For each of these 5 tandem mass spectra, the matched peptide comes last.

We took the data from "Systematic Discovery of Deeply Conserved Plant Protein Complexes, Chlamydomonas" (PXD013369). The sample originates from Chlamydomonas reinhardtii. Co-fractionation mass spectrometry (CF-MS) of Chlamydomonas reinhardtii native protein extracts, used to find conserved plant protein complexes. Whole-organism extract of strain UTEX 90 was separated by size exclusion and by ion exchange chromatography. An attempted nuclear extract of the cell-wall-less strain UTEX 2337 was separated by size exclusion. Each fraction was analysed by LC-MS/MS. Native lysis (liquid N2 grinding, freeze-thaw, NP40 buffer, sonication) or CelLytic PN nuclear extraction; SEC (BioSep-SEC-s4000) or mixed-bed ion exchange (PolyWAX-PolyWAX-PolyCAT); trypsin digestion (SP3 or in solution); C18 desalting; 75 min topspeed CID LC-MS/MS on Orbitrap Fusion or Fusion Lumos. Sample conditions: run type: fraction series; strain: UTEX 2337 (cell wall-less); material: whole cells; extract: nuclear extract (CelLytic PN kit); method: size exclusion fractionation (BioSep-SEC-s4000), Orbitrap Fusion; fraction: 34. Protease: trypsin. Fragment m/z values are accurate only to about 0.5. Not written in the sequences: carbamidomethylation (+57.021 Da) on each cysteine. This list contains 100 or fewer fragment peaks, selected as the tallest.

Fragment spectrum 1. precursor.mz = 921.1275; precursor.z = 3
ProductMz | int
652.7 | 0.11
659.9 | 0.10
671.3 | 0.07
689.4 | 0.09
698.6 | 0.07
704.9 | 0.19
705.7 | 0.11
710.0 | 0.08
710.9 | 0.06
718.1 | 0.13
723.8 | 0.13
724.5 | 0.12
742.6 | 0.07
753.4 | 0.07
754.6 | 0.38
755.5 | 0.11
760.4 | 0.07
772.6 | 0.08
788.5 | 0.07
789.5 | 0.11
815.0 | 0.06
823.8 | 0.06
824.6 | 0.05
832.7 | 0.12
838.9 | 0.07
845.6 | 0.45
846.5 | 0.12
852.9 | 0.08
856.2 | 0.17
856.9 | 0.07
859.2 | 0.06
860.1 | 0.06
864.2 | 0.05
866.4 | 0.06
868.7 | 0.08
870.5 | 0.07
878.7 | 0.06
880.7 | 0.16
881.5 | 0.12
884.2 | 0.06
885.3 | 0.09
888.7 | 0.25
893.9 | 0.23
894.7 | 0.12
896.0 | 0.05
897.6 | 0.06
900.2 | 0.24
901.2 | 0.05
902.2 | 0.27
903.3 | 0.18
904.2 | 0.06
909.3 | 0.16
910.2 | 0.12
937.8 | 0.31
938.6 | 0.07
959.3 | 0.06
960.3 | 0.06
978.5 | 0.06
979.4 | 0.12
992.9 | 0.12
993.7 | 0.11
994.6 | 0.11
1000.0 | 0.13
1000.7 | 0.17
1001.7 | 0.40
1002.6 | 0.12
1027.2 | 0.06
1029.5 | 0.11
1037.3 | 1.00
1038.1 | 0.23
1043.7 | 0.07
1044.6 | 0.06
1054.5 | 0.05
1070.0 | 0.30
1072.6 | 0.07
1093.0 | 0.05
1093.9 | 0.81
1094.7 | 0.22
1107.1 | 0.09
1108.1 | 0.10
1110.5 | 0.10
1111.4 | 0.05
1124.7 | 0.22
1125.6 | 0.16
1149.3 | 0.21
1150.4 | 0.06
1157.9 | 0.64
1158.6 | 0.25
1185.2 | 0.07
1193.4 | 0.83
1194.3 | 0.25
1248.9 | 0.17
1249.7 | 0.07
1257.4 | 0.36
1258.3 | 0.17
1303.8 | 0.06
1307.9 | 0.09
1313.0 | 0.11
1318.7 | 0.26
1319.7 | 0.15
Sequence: M[Oxidation]TQAQLAQAINEKPQVIQEYEQGK
Assignment confidence: confident
Competing matches: n/a
Cleavages seen: 11 of 23
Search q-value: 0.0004
Source protein: Uncharacterized protein (CHLRE_02g108450v5, A8I3Q0)
Precursor neutral mass: 2760.361 Da
Explained peaks:
- 1037.3: y18²⁺
- 1193.4: y21²⁺
- 1093.9: y9 or y19²⁺
- 1157.9: y20²⁺
- 845.6: y14²⁺
- 1001.7: y17²⁺
- 1257.4: y22²⁺
- 937.8: y16²⁺
- 1070.0: b19²⁺
- 902.2: y15²⁺
- 1318.7: y11
- 888.7: b8
- 1319.7: y11 isotope
- 1307.9: y23²⁺
- 742.6: b7-H2O

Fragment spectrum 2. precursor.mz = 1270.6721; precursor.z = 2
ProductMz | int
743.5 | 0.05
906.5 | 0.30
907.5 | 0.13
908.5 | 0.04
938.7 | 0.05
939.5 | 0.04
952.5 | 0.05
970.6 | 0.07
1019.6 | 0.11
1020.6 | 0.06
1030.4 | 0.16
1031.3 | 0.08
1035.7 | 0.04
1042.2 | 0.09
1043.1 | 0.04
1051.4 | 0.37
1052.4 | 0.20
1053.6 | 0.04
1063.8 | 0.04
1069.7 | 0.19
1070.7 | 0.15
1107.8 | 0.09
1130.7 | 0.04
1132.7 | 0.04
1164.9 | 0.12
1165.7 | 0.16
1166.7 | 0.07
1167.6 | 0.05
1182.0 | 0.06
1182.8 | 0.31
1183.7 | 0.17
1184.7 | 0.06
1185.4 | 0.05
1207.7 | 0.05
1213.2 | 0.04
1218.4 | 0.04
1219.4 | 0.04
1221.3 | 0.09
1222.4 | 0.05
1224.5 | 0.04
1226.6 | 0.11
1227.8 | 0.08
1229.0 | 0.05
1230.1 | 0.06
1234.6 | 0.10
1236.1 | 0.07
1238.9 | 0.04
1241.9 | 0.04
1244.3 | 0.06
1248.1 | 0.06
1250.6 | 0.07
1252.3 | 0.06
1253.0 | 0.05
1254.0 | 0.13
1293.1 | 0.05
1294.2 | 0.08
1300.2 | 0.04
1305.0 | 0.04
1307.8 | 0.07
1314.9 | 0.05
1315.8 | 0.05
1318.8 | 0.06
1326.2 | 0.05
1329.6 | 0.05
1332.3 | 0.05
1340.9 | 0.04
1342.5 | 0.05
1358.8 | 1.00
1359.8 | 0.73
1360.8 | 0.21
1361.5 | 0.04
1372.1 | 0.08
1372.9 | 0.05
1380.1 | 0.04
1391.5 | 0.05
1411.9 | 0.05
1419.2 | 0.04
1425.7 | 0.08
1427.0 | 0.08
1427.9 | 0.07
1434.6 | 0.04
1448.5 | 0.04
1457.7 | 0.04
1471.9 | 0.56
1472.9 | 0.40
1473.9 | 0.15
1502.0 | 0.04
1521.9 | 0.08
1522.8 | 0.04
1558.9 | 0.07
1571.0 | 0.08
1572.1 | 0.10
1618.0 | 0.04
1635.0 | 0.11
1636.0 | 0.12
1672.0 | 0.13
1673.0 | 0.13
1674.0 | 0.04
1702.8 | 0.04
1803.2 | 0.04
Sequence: VINIPNSMTVLPELLPMSLEMAK
Assignment confidence: confident
Competing matches: n/a
Cleavages seen: 11 of 22
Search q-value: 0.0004
Source protein: NAD-dependent epimerase/dehydratase (EZY22, A2PZD2)
Precursor neutral mass: 2539.330 Da
Explained peaks:
- 1358.8: y12
- 1359.8: y12 isotope
- 1471.9: y13
- 1472.9: y13 isotope
- 1051.4: y19²⁺
- 1182.8: b11
- 906.5: y8
- 1069.7: b10
- 1183.7: b11 isotope
- 1165.7: b11-NH3
- 1070.7: b10 isotope
- 1673.0: y15 isotope
- 1672.0: y15
- 907.5: y8 isotope
- 1636.0: b15 isotope
- 1164.9: y21²⁺
- 1635.0: b15
- 1019.6: y9
- 1107.8: y20²⁺
- 1221.3: y22²⁺
- 1042.2: y19-H2O²⁺
- 1571.0: y14
- 1521.9: b14
- 1166.7: b11-NH3 isotope
- 970.6: b9
- 1020.6: y9 isotope
- 952.5: b9-H2O
- 1132.7: y10
- 1618.0: b15-NH3
- 1522.8: b14 isotope

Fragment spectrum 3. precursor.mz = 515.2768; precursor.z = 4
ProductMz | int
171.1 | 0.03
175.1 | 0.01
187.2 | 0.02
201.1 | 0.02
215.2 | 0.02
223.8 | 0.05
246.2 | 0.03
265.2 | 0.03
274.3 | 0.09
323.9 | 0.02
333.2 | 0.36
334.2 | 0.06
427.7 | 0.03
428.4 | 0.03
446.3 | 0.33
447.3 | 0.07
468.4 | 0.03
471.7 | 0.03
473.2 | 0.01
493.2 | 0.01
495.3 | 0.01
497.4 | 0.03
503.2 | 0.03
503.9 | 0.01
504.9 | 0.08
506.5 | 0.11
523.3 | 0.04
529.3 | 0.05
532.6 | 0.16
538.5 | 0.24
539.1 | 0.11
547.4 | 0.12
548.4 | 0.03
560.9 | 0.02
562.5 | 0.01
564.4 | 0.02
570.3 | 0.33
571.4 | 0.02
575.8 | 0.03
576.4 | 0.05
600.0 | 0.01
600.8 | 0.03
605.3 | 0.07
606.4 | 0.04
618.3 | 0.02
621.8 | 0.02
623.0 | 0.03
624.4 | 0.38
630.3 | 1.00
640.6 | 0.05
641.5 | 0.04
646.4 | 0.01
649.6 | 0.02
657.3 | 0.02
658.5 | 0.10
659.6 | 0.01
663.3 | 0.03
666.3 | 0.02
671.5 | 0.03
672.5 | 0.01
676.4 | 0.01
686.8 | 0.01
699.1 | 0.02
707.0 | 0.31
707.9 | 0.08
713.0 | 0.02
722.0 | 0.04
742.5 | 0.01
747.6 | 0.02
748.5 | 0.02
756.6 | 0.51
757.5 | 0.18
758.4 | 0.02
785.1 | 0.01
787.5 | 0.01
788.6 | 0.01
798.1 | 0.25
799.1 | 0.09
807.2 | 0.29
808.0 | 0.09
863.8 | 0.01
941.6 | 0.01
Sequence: AVANFSHTLKEVDVTLSAR
Assignment confidence: confident
Competing matches: n/a
Cleavages seen: 8 of 18
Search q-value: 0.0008
Source protein: Sigma 54 modulation/S30EA ribosomal protein C-terminal domain-containing protein (CHLRE_05g237450v5, A0A2K3DSW0)
Precursor neutral mass: 2057.078 Da
Explained peaks:
- 630.3: y17³⁺
- 756.6: b14²⁺
- 333.2: y3
- 446.3: y4
- 707.0: b13²⁺
- 807.2: b15²⁺
- 798.1: b15-H2O²⁺
- 538.5: b15³⁺
- 547.4: y5
- 274.3: y5²⁺
- 504.9: b14³⁺
- 447.3: y4 isotope
- 529.3: y5-H2O
- 223.8: y4²⁺
- 503.2: b5
- 246.2: y2
- 548.4: y5 isotope
- 171.1: b2
- 428.4: y4-H2O
- 649.6: b12²⁺

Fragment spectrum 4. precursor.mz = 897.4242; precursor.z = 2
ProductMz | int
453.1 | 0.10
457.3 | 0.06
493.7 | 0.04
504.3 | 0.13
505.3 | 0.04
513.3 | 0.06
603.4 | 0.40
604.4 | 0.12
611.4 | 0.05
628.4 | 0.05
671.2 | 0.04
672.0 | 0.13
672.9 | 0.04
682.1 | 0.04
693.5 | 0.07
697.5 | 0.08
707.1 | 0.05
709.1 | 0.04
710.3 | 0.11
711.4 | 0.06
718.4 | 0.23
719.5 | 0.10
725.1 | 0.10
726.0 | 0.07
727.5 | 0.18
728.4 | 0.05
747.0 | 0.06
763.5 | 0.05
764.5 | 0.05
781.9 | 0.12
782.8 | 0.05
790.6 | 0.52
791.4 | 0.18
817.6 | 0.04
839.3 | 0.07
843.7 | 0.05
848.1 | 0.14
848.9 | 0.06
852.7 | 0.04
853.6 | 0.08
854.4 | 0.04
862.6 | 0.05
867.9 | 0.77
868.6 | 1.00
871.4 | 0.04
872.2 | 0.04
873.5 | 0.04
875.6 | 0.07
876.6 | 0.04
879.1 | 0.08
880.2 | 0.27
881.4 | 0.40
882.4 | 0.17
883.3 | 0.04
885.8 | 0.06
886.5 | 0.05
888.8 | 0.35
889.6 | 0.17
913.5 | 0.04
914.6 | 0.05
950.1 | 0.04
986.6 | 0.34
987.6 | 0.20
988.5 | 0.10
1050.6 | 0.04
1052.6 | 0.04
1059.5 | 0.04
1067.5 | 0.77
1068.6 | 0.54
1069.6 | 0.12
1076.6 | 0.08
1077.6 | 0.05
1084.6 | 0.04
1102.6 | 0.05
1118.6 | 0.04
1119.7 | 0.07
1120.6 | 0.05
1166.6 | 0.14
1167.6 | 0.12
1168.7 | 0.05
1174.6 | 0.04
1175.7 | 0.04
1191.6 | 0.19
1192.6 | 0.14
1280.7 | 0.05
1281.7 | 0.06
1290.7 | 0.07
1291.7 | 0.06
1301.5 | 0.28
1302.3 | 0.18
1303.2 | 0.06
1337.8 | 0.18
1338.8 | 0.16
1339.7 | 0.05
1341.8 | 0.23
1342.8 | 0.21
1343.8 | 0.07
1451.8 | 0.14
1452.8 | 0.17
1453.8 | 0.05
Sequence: VDKNGNVWYDVNNTR
Assignment confidence: confident
Competing matches: n/a
Cleavages seen: 11 of 14
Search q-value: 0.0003
Source protein: Uncharacterized protein (CHLRE_09g406600v5, A8J7S1)
Precursor neutral mass: 1792.834 Da
Explained peaks:
- 1067.5: y8
- 1068.6: y8 isotope
- 790.6: y13²⁺
- 881.4: y7
- 603.4: y5
- 888.8: precursor-H2O²⁺
- 718.4: y6
- 1191.6: b10
- 727.5: b7
- 1337.8: y11
- 882.4: y7 isotope
- 1338.8: y11 isotope
- 1192.6: b10 isotope
- 848.1: y14²⁺
- 1451.8: y12
- 1166.6: y9
- 504.3: y4
- 604.4: y5 isotope
- 1167.6: y9 isotope
- 710.3: b7-NH3
- 719.5: y6 isotope
- 1076.6: b9
- 1290.7: b11
- 1291.7: b11 isotope
- 457.3: b4
- 711.4: b7-NH3 isotope
- 1280.7: y10
- 1077.6: b9 isotope
- 611.4: b6-NH3
- 628.4: b6
- 728.4: b7 isotope
- 913.5: b8
- 505.3: y4 isotope
- 1174.6: b10-NH3
- 1059.5: b9-NH3

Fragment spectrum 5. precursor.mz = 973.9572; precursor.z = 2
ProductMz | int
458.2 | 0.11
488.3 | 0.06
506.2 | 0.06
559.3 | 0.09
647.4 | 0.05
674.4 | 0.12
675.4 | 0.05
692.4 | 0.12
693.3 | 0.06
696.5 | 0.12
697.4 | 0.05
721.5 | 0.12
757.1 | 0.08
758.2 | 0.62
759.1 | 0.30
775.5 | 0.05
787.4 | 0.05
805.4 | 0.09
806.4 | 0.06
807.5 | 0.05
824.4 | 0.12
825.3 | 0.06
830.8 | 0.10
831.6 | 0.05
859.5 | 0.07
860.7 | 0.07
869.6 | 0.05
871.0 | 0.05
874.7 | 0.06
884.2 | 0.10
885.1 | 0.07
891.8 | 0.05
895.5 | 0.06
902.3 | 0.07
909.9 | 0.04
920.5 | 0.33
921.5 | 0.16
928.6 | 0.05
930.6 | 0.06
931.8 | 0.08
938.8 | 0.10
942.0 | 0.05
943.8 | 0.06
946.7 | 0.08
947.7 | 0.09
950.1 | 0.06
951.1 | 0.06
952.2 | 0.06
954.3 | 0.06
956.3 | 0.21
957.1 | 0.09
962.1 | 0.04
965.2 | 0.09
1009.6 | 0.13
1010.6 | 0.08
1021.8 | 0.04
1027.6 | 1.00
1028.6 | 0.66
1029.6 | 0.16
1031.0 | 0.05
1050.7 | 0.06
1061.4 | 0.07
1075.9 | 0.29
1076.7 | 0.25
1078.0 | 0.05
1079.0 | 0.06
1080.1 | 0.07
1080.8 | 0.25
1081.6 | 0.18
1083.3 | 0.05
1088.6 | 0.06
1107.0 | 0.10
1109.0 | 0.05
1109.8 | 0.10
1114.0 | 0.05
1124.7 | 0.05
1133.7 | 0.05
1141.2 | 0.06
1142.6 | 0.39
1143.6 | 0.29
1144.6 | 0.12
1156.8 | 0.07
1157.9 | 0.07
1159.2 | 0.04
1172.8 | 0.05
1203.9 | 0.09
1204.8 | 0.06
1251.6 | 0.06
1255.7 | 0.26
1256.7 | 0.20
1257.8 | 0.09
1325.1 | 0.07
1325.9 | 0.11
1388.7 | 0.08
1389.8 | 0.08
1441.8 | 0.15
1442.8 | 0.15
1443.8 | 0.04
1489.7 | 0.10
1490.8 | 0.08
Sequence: TGEFAWIDPAYHTPWR
Assignment confidence: confident
Competing matches: n/a
Cleavages seen: 10 of 15
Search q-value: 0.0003
Source protein: Zygote-specific Zys3 like protein (EZY9, A2PZC0)
Precursor neutral mass: 1945.900 Da
Explained peaks:
- 1027.6: y8
- 1028.6: y8 isotope
- 1142.6: y9
- 920.5: b8
- 1143.6: y9 isotope
- 1255.7: y10
- 1256.7: y10 isotope
- 921.5: b8 isotope
- 1442.8: y11 isotope
- 1441.8: y11
- 674.4: b6-H2O
- 696.5: y5
- 692.4: b6
- 721.5: y11²⁺
- 458.2: y3
- 830.8: y13²⁺
- 1489.7: b13
- 805.4: b7
- 559.3: y4
- 965.2: precursor-H2O²⁺
- 1389.8: b12 isotope
- 1490.8: b13 isotope
- 1388.7: b12
- 859.5: y6
- 506.2: b5
- 693.3: b6 isotope
- 930.6: y7
- 488.3: b5-H2O
- 806.4: b7 isotope
- 1088.6: b10
- 1251.6: b11
- 697.4: y5 isotope
- 787.4: b7-H2O